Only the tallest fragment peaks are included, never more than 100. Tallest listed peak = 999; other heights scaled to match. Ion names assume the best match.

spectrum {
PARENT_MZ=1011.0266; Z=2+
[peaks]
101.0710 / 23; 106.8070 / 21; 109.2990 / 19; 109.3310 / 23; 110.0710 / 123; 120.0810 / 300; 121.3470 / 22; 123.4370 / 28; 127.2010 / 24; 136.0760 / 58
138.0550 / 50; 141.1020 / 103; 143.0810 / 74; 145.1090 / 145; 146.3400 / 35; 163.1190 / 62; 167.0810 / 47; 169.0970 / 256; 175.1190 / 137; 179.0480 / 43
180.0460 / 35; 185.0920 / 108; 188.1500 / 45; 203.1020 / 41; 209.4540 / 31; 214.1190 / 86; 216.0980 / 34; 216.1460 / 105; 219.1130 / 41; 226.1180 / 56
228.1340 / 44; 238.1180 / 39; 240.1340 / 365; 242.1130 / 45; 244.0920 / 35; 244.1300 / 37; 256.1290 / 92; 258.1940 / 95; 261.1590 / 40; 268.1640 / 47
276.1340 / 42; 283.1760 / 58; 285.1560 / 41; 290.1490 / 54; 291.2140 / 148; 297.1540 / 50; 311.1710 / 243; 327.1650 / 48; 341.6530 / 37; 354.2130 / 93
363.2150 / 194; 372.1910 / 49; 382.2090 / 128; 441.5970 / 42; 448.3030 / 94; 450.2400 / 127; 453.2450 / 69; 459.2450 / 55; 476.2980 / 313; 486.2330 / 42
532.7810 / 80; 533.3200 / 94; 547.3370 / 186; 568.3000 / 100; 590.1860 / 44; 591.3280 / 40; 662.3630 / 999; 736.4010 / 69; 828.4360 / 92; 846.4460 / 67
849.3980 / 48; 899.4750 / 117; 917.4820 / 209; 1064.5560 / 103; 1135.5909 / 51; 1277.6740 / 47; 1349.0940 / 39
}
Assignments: 216.1460 [b1 +[+144.1021]-A], 363.2150 [b2 +F], 476.2980 [b3 +L], 547.3370 [b4 +A], 662.3630 [b5 +D], 846.4460 [b7 +PS], 917.4820 [b8 +A], 1064.5560 [b9 +F], 1135.5909 [b10 +A], 1277.6740 [b12 +AA], 828.4360 [b7-H2O], 899.4750 [b8-H2O], 188.1500 [a1], 448.3030 [a3], 214.1190 [internal AAA], 226.1180 [internal AAT-H2O], 238.1180 [internal PSA-H2O], 240.1340 [internal AAP], 244.1300 [internal AAT], 256.1290 [internal PSA], 285.1560 [internal AAAA], 290.1490 [internal AFA], 311.1710 [internal AAAP], 382.2090 [internal PAAAA], 120.0810 [F immonium], 145.1090 [cleaved tag]
Proposed peptide: [+144.1021]-AFLADPSAFAAAAPAAAATTA, probability 99%
Modifications: an iTRAQ 4-plex tag on the N-terminus
Theoretical neutral mass: 2020.0387 Da
Precursor error: -0.0 ppm
Intensity explained: 57%
Backbone bonds with an ion: 10 of 20
Protein match: Large ribosomal subunit protein uL10 (Rplp0, P14869)
Residues: 267-287
Organism: Mus musculus
Cleavage: one end was not made by the enzyme
Order taken from the database: P6-S7, A13-A21

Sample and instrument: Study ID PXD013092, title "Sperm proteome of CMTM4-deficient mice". Species of origin: Mus musculus. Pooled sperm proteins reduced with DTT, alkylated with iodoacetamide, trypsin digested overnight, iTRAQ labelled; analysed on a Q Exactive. Conditions of this sample: material: sperm; itraq mix: Cmtm4 knockout and wild type. Protein digestion was performed with trypsin. Mass spectrometer: Q Exactive.